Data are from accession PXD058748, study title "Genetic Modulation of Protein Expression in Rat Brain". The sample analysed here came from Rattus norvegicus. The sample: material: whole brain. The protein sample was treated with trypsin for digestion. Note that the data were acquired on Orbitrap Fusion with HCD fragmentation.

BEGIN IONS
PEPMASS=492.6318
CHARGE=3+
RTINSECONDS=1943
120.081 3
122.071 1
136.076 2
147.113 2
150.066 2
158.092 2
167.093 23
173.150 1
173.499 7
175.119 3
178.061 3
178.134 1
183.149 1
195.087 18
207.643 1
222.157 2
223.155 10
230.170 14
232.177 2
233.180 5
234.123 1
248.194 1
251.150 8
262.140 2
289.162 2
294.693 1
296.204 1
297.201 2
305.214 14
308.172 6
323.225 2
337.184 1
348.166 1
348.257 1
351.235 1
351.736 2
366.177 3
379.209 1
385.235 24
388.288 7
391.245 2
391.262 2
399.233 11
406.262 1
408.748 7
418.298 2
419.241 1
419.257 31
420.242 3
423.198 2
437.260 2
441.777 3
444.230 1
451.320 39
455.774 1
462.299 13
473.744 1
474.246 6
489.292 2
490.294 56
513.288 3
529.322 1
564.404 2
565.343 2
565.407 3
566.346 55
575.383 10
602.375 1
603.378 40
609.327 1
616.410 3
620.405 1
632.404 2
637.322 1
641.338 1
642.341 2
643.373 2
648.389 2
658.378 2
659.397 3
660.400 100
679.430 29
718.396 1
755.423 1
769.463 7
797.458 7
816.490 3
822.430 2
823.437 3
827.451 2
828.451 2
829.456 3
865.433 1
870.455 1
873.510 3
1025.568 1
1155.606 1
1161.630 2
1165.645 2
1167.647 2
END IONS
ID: (+304.21)-NALGHIDK(+304.21) [0.99]
Molecular formula: C53[13C]14H112N14[15N]4O18
Calculated mass: 1474.8753 Da
Intensity explained: 74%
Backbone bonds with an ion: 7 of 7
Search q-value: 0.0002
Fragment matches: 167.09 (GH-CO internal), 195.09 (GH internal), 223.16 (HI-CO internal), 251.15 (HI internal), 305.21 (tag ion), 308.17 (LGH internal), 366.18 (HID internal), 379.21 (ALGH internal), 391.26 (a1+), 399.23 (b5++), 408.75 (y4++), 419.26 (b1+), 423.20 (GHID internal), 437.26 (y5++), 451.32 (y1+), 455.77 (b6++), 462.30 (a2+), 490.29 (b2+), 513.29 (b7++), 529.32 (y7++), 566.35 (y2+), 575.38 (a3+), 603.38 (b3+), 632.40 (a4+), 643.37 (b4-NH3+), 660.40 (b4+), 679.43 (y3+), 769.46 (a5+), 797.46 (b5+), 816.49 (y4+), 873.51 (y5+), 1025.57 (b7+)